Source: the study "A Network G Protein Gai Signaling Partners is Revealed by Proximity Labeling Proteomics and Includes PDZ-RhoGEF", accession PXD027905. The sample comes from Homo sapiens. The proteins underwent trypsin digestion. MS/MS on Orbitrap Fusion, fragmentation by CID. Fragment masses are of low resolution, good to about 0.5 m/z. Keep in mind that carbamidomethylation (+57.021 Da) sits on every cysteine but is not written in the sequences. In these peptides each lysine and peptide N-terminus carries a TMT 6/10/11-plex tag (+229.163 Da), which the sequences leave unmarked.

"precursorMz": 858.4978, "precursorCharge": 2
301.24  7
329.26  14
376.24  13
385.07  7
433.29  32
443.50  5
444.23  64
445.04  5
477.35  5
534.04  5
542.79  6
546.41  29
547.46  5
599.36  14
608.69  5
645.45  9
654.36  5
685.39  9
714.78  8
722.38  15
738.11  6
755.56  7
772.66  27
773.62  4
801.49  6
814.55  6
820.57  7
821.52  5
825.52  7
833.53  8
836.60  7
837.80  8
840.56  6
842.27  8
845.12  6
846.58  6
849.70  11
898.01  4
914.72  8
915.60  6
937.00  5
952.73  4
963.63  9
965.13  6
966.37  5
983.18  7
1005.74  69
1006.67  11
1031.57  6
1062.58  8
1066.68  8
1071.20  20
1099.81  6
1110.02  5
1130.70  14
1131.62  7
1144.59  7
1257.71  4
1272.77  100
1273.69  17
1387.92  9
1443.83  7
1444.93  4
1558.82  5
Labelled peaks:
1272.77	y11
444.23	b2
1273.69	y11 isotope
329.26	b1
849.70	precursor-H2O++
685.39	y6
1387.92	y12
1062.58	y9
1144.59	b8
301.24	a1
801.49	b5
1031.57	b7
814.55	y7
654.36	b4
445.04	b2 isotope
1257.71	b9
Proposed peptide: VDPLFTELLNGIR
ID confidence: 99%
Elemental formula: C76[13C]4H131N18[15N]O22
Calculated mass: 1714.9821 Da
Share of listed intensity explained: 37%
Species: Homo sapiens
Precursor neutral mass: 1714.981 Da
Residues the ladder does not order: P3-L4, N10-R13